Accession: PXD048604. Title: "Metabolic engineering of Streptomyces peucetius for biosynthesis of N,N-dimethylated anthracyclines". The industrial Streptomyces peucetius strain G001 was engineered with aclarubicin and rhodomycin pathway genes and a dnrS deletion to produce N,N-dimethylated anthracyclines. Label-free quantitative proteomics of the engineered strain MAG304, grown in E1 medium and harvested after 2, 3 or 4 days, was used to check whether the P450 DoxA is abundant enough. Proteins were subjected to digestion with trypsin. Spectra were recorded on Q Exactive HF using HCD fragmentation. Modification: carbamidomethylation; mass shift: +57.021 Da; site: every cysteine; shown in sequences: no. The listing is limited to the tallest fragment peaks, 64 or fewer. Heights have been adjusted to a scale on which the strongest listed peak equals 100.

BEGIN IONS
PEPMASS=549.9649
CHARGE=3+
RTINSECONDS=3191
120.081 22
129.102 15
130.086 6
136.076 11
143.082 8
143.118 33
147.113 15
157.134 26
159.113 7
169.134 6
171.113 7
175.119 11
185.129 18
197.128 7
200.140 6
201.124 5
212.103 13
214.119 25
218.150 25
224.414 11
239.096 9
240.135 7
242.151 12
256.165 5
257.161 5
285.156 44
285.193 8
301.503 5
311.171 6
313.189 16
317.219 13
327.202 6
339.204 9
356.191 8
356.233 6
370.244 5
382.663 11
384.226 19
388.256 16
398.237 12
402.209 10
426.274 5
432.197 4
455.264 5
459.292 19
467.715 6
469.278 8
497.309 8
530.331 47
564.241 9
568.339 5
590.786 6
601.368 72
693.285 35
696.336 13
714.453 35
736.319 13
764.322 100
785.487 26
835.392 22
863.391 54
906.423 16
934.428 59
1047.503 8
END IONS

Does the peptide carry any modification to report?
Modifications to report: none.

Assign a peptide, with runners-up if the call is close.
DRYEEAVALAAAAVAK
Confidence in the match: 99%

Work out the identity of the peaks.
129.102 [y1-H2O] | 130.086 [y1-NH3] | 136.076 [imm Y] | 143.082 [int(AA)] | 143.118 [int(AV-CO)] | 147.113 [y1] | 157.134 [int(AL-CO)] | 159.113 [y3 2+] | 171.113 [int(AV)] | 185.129 [int(AL)] | 200.140 [y2-H2O] | 201.124 [y2-NH3] | 214.119 [int(AAA)] | 218.150 [y2] | 242.151 [int(AVA)] | 256.165 [int(ALA)] | 285.156 [int(AAAA)] | 313.189 [int(AAAV)] | 317.219 [y3] | 327.202 [int(ALAA)] | 370.244 [y4-H2O] | 382.663 [b6 2+] | 388.256 [y4] | 432.197 [b7 2+] | 459.292 [y5] | 467.715 [b8 2+] | 530.331 [y6] | 564.241 [b4] | 601.368 [y7] | 693.285 [b5] | 714.453 [y8] | 764.322 [b6] | 785.487 [y9] | 835.392 [a7] | 863.391 [b7] | 934.428 [b8] | 1047.503 [b9]

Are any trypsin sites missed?
1, located after R2.

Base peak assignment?
The ion b6 gives the peak at m/z 764.322; it corresponds to the first 6 residues (DRYEEA), charge 1+.

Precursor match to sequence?
The theoretical value, m/z 549.9615, yields a relative error of +6.1 ppm.